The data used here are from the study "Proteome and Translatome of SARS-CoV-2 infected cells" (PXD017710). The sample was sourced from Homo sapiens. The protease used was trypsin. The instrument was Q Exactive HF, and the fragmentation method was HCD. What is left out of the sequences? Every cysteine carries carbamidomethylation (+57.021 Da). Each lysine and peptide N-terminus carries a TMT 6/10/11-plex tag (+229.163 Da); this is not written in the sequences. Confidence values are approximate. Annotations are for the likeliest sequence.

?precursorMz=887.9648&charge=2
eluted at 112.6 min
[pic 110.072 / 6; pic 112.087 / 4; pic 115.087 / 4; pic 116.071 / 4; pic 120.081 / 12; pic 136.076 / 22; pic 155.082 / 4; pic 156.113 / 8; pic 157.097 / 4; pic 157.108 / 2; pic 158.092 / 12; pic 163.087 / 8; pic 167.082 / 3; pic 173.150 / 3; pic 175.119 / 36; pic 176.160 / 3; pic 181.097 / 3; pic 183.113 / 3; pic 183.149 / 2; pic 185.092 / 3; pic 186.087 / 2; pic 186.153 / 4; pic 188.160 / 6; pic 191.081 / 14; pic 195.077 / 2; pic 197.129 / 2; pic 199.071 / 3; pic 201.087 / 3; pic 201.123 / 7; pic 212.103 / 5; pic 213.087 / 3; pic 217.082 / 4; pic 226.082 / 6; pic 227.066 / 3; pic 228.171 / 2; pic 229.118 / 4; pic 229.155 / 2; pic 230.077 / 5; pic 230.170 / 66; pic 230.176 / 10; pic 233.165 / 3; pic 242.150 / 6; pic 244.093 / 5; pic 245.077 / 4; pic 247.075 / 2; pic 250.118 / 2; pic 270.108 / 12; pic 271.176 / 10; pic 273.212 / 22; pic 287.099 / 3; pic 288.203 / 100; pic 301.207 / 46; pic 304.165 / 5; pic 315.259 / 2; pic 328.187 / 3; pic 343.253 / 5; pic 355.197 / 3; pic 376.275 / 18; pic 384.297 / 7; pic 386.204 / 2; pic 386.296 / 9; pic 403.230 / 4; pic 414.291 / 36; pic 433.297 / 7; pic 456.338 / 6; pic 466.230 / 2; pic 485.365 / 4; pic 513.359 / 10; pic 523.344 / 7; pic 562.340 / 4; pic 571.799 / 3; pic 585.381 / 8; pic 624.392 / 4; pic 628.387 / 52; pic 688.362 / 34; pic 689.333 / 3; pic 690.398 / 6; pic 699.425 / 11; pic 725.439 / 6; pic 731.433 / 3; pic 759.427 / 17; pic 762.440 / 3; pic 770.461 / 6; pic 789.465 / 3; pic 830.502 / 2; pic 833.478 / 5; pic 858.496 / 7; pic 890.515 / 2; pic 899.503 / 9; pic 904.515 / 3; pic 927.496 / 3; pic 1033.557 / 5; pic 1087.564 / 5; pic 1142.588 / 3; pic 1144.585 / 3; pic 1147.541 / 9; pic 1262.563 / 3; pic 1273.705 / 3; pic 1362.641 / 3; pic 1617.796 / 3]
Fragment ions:
imm(R-NH3): 112.087
int GV: 157.097
y1-H2O: 157.108
y1-NH3: 158.092
y1: 175.119
int VE-CO: 201.123
int ED-CO: 217.082
int ED-H2O: 227.066
int VE: 229.118
int ND: 230.077
whole tag: 230.170
int ED: 245.077
int DM: 247.075
y2-NH3: 271.176
a1: 273.212
int NDG: 287.099
y2: 288.203
b1: 301.207
int LVD: 328.187
y3-NH3: 386.204
a2: 386.296
y3: 403.230
b2: 414.291
a3: 485.365
b3: 513.359
b4: 628.387
y6: 688.362
a5: 731.433
b5: 759.427
a6: 830.502
b6: 858.496
b8: 1087.564
b9: 1144.585
y10: 1147.541
y11: 1262.563
Best candidate: ALVDMVNDGVEDLR
Conf.: near certain
Close rivals: none close
Molecular formula: C72[13C]4H128N19[15N]O26S
Calculated mass: 1773.9134 Da
Precursor mass error: +0.9 ppm
Intensity explained: 61%
Protein: Glutathione S-transferase P (GSTP1, P09211)
Position in protein: 88-101
Organism: Homo sapiens
Measured neutral mass: 1773.915 Da
Termini: one end was not made by the enzyme
Order not fixed by the main ion series: N7-D8, V10-E11